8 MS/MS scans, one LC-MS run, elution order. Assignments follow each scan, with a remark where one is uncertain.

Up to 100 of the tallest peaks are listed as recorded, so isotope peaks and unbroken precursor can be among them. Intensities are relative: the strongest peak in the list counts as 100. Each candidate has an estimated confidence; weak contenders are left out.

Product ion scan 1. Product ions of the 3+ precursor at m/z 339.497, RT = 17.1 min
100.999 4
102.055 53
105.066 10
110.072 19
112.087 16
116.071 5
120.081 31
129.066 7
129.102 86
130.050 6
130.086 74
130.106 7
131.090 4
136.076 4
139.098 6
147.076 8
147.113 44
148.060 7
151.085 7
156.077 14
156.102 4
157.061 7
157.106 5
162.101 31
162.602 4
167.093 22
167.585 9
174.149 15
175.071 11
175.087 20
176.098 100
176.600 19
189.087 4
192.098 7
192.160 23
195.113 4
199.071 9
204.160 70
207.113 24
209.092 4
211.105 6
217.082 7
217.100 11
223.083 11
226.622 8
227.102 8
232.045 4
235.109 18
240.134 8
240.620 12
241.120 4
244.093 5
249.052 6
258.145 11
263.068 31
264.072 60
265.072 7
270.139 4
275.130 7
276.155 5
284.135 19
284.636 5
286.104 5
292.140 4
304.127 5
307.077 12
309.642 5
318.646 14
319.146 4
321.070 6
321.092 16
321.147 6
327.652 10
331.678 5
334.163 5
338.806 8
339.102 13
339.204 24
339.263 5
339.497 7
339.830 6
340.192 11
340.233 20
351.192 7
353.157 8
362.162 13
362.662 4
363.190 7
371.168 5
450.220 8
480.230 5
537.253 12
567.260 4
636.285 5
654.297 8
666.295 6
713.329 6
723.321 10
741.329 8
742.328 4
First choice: RH[+57.0215]ESSSEK (35%) / [+57.0215]-RHESSSEK (35%)
Positional isomers that this scan does not fully resolve.
Peak labels, taking the likeliest candidate:
E immonium 102.055
H immonium 110.072
R-NH3 immonium 112.087
y1-H2O 129.102
y1-NH3 130.086
y1-H2O isotope 130.106
y1-NH3 isotope 131.090
y1 147.113
b2-H2O^2+ 167.093
b2-NH3^2+ 167.585
b2^2+ 176.098
b2^2+ isotope 176.600
y4-NH3^2+ 217.100
b3^2+ 240.620
b3^2+ isotope 241.120
y2-H2O 258.145
b4-H2O^2+ 275.130
y2 276.155
b4^2+ 284.135
b4^2+ isotope 284.636
b5-H2O^2+ 318.646
b5-H2O^2+ isotope 319.146
b5^2+ 327.652
b2-NH3 334.163
parent^3+ 339.497
parent^3+ isotope 339.830
b2 351.192
b6-H2O^2+ 362.162
b6-H2O^2+ isotope 362.662
y3 363.190
b6^2+ 371.168
y4 450.220
b3 480.230
y5 537.253
b4 567.260
b5-H2O 636.285
b5 654.297
y6 666.295
a6 713.329
b6-H2O 723.321
b6 741.329
b6 isotope 742.328

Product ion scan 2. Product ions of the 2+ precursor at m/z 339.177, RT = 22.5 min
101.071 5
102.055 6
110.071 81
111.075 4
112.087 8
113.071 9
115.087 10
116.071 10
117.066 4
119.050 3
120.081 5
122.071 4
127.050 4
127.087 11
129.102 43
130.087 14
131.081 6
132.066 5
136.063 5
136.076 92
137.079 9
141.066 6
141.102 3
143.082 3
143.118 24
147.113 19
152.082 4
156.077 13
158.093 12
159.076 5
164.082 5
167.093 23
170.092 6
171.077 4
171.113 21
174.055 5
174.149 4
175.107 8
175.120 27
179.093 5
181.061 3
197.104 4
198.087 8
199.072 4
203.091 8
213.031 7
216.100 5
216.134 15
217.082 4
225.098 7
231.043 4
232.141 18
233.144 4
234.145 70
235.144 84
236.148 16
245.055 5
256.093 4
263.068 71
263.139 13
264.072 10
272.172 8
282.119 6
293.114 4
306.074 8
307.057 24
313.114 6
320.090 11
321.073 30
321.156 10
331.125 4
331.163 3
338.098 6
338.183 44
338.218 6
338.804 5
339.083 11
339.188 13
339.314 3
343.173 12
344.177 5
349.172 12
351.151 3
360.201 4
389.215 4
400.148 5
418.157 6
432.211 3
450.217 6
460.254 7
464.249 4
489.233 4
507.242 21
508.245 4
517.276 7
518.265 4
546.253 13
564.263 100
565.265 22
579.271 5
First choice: LGGTDSK (99%)
Formula: C27H48N8O12
Protein: Cathepsin D (CTSD, P07339)
Peak labels:
y1-H2O 129.102
y1-NH3 130.087
a2 143.118
y1 147.113
b2 171.113
internal GGT-H2O 198.087
internal GGT 216.100
y2-H2O 216.134
y2 234.145
internal GGTD 331.125
y3-H2O 331.163
y3 349.172
y4-H2O 432.211
y4 450.217
y5-H2O 489.233
y5 507.242
y5 isotope 508.245
y6-H2O 546.253
y6 564.263
y6 isotope 565.265

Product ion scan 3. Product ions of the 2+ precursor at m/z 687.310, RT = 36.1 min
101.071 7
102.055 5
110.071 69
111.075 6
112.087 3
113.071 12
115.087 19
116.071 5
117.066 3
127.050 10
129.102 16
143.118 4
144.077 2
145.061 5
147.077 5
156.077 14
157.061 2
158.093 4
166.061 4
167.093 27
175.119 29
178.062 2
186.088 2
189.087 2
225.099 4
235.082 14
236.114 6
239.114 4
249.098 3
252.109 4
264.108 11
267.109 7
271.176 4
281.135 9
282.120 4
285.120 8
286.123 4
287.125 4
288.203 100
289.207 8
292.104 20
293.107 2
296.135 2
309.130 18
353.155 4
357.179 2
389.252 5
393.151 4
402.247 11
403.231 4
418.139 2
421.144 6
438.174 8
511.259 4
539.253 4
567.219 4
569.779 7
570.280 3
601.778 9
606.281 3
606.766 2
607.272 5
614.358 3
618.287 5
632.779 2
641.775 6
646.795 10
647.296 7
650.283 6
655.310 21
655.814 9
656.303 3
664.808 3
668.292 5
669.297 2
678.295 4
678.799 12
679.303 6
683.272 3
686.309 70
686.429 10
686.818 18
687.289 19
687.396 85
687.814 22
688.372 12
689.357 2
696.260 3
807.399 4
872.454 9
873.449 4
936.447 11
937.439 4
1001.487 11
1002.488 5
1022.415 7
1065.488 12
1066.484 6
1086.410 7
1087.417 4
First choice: [+57.0215]-NHEEEM[+15.9949]KDLR (70%)
Peak labels:
E immonium 102.055
H immonium 110.071
H immonium isotope 111.075
R-NH3 immonium 112.087
a1 144.077
y1-NH3 158.093
y1 175.119
internal HE-CO 239.114
internal HE-H2O 249.098
internal HE 267.109
y2-NH3 271.176
a2 281.135
y2 288.203
y2 isotope 289.207
b2-NH3 292.104
b2-NH3 isotope 293.107
b2 309.130
y3 403.231
b3-NH3 421.144
b3 438.174
b4 567.219
y9-CH4SO^2+ 569.779
y9-CH4SO^2+ isotope 570.280
y9^2+ 601.778
y5-CH4SO 614.358
parent-CH4SO^2+ 655.310
parent-CH4SO^2+ isotope 655.814
parent-NH3^2+ 678.799
parent-NH3^2+ isotope 679.303
b5 696.260
y6 807.399
y7-CH4SO 872.454
y7 936.447
y8-CH4SO 1001.487
y8-CH4SO isotope 1002.488
b8-CH4SO 1022.415
y8 1065.488
y8 isotope 1066.484
b8 1086.410
b8 isotope 1087.417

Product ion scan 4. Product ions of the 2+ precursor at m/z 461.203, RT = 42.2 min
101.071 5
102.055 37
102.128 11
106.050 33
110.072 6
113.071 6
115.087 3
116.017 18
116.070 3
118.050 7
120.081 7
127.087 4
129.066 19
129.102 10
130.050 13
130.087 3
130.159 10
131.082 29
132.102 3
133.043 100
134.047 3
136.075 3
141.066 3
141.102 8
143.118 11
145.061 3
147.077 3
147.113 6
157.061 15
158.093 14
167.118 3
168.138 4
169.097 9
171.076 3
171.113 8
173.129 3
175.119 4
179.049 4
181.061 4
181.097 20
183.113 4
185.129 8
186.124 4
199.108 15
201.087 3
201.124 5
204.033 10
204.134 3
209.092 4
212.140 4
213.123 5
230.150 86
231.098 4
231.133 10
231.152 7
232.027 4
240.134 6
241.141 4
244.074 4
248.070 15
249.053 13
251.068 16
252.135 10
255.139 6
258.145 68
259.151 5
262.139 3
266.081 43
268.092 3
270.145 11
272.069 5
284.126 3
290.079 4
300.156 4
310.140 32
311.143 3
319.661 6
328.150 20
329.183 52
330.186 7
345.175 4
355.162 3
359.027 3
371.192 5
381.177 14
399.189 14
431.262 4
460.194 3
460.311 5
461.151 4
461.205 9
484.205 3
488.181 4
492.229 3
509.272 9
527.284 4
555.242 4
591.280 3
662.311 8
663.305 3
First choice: [+57.0215]-TVAPTEC[+57.0215]S (50%)
Peak labels:
E immonium 102.055
y1 106.050
a1 131.082
C(cam) immonium 133.043
C(cam) immonium isotope 134.047
a2 230.150
a2 isotope 231.152
b2-H2O 240.134
y2-H2O 248.070
internal APT-H2O 252.135
b2 258.145
b2 isotope 259.151
y2 266.081
internal APT 270.145
internal PTE-H2O 310.140
internal PTE-H2O isotope 311.143
internal PTE 328.150
b3 329.183
b3 isotope 330.186
internal APTE 399.189
parent^2+ 461.205
internal PTEC[+57.0215] 488.181
b5-H2O 509.272
b5 527.284

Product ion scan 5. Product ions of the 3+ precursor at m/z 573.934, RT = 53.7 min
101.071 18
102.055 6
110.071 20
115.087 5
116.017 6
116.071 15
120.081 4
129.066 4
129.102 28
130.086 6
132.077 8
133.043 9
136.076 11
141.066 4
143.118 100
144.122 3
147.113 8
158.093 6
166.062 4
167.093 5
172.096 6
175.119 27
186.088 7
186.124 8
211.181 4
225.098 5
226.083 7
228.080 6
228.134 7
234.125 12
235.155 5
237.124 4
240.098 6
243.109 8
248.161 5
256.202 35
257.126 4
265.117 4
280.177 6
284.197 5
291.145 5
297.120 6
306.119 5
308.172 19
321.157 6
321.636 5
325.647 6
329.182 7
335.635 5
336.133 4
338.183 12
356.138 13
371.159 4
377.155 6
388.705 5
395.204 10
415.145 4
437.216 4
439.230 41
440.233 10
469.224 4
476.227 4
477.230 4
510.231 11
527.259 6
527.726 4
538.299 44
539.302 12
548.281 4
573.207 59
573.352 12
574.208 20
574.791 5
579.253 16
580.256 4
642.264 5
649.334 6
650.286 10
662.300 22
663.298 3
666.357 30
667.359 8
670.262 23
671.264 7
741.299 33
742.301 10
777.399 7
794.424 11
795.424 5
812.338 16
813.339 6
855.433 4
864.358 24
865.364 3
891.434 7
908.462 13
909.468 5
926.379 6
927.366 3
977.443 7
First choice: [+57.0215]-IHSDC[+57.0215]AANQQVTYR (35%) / IH[+57.0215]SDC[+57.0215]AANQQVTYR (35%)
Positional isomers that this scan does not fully resolve.
Peak labels, taking the likeliest candidate:
Q immonium 101.071
H immonium 110.071
C(cam) immonium 133.043
Y immonium 136.076
a1 143.118
a1 isotope 144.122
y1-NH3 158.093
y1 175.119
internal AN 186.088
internal HS 225.098
internal QV 228.134
internal TY-CO 237.124
internal NQ 243.109
internal QQ 257.126
internal TY 265.117
a2 280.177
b2 308.172
y2-NH3 321.157
internal QVT 329.182
b5^2+ 335.635
b5^2+ isotope 336.133
y2 338.183
y6-H2O^2+ 388.705
b3 395.204
y3 439.230
y3 isotope 440.233
b4 510.231
b9^2+ 527.726
y4 538.299
y4 isotope 539.302
a5 642.264
y5-NH3 649.334
y5 666.357
y5 isotope 667.359
b5 670.262
b5 isotope 671.264
b6 741.299
b6 isotope 742.301
y6 794.424
y6 isotope 795.424
b7 812.338
b7 isotope 813.339
y7-NH3 891.434
y7 908.462
y7 isotope 909.468
b8 926.379

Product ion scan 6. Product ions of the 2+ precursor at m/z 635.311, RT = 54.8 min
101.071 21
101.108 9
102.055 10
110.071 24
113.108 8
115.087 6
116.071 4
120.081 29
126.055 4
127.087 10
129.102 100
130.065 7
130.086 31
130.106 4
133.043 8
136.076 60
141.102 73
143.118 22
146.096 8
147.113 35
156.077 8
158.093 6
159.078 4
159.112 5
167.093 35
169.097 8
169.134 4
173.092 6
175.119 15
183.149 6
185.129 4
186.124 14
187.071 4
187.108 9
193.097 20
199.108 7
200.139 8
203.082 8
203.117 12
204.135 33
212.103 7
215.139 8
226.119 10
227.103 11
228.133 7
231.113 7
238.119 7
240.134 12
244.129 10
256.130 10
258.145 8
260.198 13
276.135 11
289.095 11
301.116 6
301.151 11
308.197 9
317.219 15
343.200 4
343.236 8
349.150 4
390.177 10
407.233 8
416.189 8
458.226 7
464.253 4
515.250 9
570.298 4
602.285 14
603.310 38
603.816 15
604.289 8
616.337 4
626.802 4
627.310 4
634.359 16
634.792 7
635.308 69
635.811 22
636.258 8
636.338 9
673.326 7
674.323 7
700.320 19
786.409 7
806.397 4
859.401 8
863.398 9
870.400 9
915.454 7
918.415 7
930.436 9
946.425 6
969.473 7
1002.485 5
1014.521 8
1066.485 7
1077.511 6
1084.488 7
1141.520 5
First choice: [+57.0215]-KDVDNAYM[+15.9949]IK (70%) / K[+57.0215]DVDNAYM[+15.9949]IK (5%)
Positional isomers that this scan does not fully resolve.
Peak labels, taking the likeliest candidate:
K immonium 101.108
y1-H2O 129.102
y1-NH3 130.086
y1-H2O isotope 130.106
Y immonium 136.076
y1 147.113
b1 186.124
y2 260.198
internal DNA 301.116
b2 301.151
y3-CH4SO 343.236
internal NAY 349.150
y3 407.233
b4 515.250
y4 570.298
parent-CH4SO^2+ 603.310
parent-CH4SO^2+ isotope 603.816
parent-NH3^2+ 626.802
parent^2+ 635.308
parent^2+ isotope 635.811
b6 700.320
b7 863.398
y7 870.400
b8-CH4SO 946.425
y8 969.473
y9-H2O 1066.485
y9 1084.488

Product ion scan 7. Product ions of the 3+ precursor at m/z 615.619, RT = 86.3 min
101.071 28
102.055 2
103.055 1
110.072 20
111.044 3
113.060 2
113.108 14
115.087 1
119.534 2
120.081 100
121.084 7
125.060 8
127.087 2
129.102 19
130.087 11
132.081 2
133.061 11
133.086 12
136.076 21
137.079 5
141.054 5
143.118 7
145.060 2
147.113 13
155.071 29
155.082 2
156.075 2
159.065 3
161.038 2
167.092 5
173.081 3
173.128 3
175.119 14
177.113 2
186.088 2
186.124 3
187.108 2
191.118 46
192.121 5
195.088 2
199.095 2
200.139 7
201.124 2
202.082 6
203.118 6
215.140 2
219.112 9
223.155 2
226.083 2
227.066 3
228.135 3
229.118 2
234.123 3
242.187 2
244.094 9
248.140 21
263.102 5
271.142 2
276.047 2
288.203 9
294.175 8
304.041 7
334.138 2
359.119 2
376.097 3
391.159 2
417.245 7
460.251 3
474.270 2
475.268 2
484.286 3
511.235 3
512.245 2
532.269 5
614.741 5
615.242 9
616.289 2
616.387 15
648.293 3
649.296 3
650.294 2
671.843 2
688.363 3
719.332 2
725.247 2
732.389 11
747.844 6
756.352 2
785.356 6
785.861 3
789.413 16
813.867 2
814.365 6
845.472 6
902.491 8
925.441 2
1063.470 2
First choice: AFDQDGDGH[+57.0215]ITVDELR (50%) / AFDQDGD[+57.0215]GHITVDELR (5%)
Positional isomers that this scan does not fully resolve.
Peak labels, taking the likeliest candidate:
Q immonium 101.071
E immonium 102.055
H immonium 110.072
F immonium 120.081
F immonium isotope 121.084
y1 175.119
a2 191.118
a2 isotope 192.121
b2 219.112
y2 288.203
b3 334.138
internal DQD 359.119
internal FDQ 391.159
y3 417.245
y4 532.269
b12-H2O^2+ 648.293
y6 732.389
y13-NH3^2+ 747.844
y13^2+ 756.352
y14^2+ 813.867
y7 845.472

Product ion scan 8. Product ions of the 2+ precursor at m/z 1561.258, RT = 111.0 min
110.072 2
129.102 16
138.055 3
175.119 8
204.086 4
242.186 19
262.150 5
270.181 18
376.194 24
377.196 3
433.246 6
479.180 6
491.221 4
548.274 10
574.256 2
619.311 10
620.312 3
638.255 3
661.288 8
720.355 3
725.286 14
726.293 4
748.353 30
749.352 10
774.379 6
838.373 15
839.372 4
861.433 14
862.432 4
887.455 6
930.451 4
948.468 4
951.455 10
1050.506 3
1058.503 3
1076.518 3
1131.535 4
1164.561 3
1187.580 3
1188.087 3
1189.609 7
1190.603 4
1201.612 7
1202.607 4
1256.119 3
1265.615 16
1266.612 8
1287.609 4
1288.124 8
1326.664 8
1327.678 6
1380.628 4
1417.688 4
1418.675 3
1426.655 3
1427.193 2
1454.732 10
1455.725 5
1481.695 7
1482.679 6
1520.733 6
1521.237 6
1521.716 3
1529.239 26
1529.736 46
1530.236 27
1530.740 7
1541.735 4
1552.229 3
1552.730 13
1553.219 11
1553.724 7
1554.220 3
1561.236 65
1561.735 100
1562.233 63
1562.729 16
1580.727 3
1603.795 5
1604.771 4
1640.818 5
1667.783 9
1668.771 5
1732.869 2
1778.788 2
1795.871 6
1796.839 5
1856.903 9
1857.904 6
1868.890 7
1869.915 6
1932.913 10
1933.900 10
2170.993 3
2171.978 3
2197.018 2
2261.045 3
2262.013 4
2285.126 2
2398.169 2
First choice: [+57.0215]-VLYDAEISQIHQSVTDTNVILSM[+15.9949]DNSR (75%)
Peak labels:
H immonium 110.072
a1 129.102
y1 175.119
a2 242.186
y2 262.150
b2 270.181
y3 376.194
y3 isotope 377.196
b3 433.246
internal YDAE 479.180
y4 491.221
b4 548.274
y5-CH4SO 574.256
b5 619.311
b5 isotope 620.312
y5 638.255
y6-CH4SO 661.288
a6 720.355
y6 725.286
y6 isotope 726.293
b6 748.353
b6 isotope 749.352
y7 838.373
y7 isotope 839.372
b7 861.433
b7 isotope 862.432
y8-CH4SO 887.455
b8-H2O 930.451
b8 948.468
y8 951.455
y9 1050.506
b9-H2O 1058.503
b9 1076.518
y10 1164.561
y21^2+ 1187.580
y21^2+ isotope 1188.087
b10 1189.609
b10 isotope 1190.603
y11-CH4SO 1201.612
y11-CH4SO isotope 1202.607
y11 1265.615
y11 isotope 1266.612
y23^2+ 1287.609
b11 1326.664
b11 isotope 1327.678
y12 1380.628
y25-H2O^2+ 1417.688
y25^2+ 1426.655
b12 1454.732
b12 isotope 1455.725
y13 1481.695
b13 1541.735
parent-H2O^2+ 1552.229
parent-NH3^2+ 1552.730
parent-NH3^2+ isotope 1553.219
parent-NH3^2+ 2nd isotope 1553.724
parent-NH3^2+ 3rd isotope 1554.220
y14 1580.727
y15-CH4SO 1603.795
b14 1640.818
y15 1667.783
y16-NH3 1778.788
y16 1795.871
b16 1856.903
b16 isotope 1857.904
y17 1932.913
y17 isotope 1933.900
y20 2261.045

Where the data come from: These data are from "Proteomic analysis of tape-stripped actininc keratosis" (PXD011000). The sample was prepared from Homo sapiens. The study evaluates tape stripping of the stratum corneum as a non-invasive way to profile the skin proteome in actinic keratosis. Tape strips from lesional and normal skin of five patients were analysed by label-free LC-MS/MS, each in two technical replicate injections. Recorded for this sample: material: skin stratum corneum (tape strip); clinical group: normal skin. enzyme=trypsin. Acquired on Q Exactive with HCD.